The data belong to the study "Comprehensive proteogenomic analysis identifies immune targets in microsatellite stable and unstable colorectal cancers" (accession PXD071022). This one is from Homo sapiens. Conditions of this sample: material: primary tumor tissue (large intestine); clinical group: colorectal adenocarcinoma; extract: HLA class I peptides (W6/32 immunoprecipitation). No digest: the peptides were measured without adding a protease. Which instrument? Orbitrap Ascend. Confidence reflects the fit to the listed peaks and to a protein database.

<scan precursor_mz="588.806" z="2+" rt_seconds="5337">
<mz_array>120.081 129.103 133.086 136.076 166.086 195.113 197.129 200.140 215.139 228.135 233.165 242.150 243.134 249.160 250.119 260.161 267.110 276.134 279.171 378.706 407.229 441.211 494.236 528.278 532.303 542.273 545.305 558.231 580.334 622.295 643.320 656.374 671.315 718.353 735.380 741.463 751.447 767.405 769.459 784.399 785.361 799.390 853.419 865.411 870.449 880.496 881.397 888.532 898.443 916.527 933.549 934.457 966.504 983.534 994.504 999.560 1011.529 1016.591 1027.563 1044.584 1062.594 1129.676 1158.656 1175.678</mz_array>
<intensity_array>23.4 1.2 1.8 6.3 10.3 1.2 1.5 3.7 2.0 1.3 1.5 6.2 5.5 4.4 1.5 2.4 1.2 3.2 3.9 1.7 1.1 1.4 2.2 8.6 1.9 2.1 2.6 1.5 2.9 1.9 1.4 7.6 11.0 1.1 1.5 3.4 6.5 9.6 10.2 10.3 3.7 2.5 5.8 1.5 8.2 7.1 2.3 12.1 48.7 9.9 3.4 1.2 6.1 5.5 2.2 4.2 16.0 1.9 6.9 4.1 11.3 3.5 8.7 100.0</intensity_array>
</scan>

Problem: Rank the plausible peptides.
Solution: LYQHEINLF [0.99]

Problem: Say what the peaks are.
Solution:
m/z 120.081: imm(F)
m/z 136.076: imm(Y)
m/z 166.086: y1
m/z 249.160: a2
m/z 279.171: y2
m/z 441.211: b7-17^2
m/z 494.236: internal-HEIN
m/z 542.273: b4
m/z 558.231: internal-YQHE
m/z 643.320: a5
m/z 671.315: b5
m/z 784.399: b6
m/z 870.449: a7
m/z 898.443: b7
m/z 983.534: a8
m/z 994.504: b8-17
m/z 1011.529: b8
Likely also present: RELEKLFQL (2+), giving y2 260.161, y3 407.229, b4 528.278, b5 656.374, b6 769.459, b7 916.527, b8 1044.584